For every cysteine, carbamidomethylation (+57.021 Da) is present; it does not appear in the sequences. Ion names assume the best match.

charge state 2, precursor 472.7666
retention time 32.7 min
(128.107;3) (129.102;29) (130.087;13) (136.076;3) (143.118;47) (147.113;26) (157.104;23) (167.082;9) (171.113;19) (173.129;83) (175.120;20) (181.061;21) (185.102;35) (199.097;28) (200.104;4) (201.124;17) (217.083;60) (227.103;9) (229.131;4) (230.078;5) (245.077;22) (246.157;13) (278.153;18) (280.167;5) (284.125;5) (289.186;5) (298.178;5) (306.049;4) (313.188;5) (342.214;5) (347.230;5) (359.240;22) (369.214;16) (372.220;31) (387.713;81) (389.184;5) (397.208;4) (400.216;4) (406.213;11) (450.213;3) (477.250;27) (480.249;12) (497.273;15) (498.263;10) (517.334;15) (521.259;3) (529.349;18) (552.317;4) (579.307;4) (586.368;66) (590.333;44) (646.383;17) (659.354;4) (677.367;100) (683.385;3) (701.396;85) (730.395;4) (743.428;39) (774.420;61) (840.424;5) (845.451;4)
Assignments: 129.102 (y1-H2O), 130.087 (y1-NH3), 143.118 (a2), 147.113 (y1), 171.113 (b2), 278.153 (y2), 280.167 (internal-PSL-H2O), 298.178 (internal-PSL), 313.188 (internal-LAQ), 369.214 (internal-APSL), 387.713 (y7++), 389.184 (y3-NH3), 406.213 (y3), 477.250 (y4), 497.273 (internal-PSLAQ), 590.333 (y5), 659.354 (y6-H2O), 677.367 (y6), 774.420 (y7), 845.451 (y8)
Best match: VAPSLAQMK, probability 99%
Mods: none
Formula: C41H73N11O12S
Calculated monoisotopic mass: 943.5161 Da
Mass error: +2.7 ppm
Bond coverage: 8 of 8
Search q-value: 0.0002
Taxon: Brucella abortus
Order not shown by the fragments: none

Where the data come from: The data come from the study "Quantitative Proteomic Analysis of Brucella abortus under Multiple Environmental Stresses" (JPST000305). This sample is of Brucella abortus origin. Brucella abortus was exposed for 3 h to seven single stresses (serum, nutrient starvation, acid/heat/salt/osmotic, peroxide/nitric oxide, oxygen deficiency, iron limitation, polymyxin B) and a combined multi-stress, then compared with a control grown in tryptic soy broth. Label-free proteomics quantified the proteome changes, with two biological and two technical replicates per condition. Conditions of this sample: strain: 104-M; material: cells. Digest: trypsin. Note that the instrument was Q Exactive.